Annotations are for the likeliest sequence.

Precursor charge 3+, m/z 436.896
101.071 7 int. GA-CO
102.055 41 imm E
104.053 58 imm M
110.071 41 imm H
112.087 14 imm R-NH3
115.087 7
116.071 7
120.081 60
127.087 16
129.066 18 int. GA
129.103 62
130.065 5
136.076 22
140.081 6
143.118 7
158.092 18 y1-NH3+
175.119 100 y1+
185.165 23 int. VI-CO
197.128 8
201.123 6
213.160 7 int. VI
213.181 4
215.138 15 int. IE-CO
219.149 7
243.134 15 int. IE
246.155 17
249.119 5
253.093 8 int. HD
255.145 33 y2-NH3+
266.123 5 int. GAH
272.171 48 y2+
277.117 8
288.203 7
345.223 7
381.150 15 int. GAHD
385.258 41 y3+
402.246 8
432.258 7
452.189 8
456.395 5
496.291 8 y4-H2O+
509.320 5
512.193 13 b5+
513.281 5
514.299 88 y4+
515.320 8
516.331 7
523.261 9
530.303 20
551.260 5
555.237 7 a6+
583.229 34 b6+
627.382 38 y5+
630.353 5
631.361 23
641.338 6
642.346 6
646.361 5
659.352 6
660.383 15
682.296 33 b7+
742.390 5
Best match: MGAHDAVIEIPR
ID confidence: 99%
Modifications: none
Elemental formula: C56H93N17O17S
Calculated mass: 1307.6656 Da
Cleavages seen: 7 of 11
Protein match: Inorganic diphosphatase (NMQ05_02830, A0ACD4B822)
Residues: 1-12
Order not shown by the fragments: M1-D5

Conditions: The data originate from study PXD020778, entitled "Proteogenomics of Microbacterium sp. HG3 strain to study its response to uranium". This sample is of Microbacterium sp. origin. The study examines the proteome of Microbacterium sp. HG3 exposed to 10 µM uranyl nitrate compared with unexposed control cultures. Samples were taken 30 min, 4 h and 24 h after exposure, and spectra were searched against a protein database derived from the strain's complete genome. Conditions of this sample: strain: HG3. Protein digestion was performed with trypsin. The spectra were recorded on Q Exactive HF.